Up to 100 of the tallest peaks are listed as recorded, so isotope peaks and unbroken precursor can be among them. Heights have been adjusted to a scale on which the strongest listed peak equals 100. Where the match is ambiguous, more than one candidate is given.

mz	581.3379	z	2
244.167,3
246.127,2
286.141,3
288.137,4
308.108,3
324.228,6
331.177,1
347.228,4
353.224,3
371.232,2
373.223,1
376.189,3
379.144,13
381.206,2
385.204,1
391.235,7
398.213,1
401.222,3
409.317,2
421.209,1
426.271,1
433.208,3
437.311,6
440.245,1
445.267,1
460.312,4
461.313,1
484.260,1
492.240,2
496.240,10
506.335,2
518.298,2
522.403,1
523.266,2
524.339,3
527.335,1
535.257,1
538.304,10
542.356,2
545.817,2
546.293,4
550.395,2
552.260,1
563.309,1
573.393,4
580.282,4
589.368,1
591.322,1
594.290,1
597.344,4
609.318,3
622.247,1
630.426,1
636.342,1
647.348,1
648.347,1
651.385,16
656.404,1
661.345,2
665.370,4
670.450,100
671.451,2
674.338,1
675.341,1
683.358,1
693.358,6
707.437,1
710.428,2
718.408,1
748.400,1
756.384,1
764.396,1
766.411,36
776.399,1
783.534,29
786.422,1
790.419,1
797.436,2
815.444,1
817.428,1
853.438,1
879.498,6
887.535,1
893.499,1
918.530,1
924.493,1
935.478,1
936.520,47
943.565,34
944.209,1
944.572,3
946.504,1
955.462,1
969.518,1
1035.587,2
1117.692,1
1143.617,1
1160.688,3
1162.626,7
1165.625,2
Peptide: AFC[Carbamidomethyl]IPLLLSK, probability 99%
PTMs: carbamidomethylation on C3
Elemental formula: C55H92N12O13S
Monoisotopic mass: 1160.6628 Da
Precursor mass error: -1.3 ppm
Cleavages seen: 7 of 9
Stretches of unproven order: L8-K10
Peak labels:
ion	m/z
int(FC[Carbamidomethyl])	308.108
int(IPL)	324.228
y3	347.228
b3	379.144
int(IPLL)	437.311
y4	460.312
y4 M+1	461.313
int(C[Carbamidomethyl]IPL)	484.260
y9^2	545.817
y5	573.393
y6	670.450
y6 M+1	671.451
y7	783.534
b7-H2O	797.436
b7	815.444
y8	943.565
y8 M+1	944.572

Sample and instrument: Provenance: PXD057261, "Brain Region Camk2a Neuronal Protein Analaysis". The sample derives from Mus musculus. Recorded for this sample: extract: BONCAT-labelled protein enrichment (DBCO beads). For digestion, trypsin was used. Recorded on timsTOF Pro.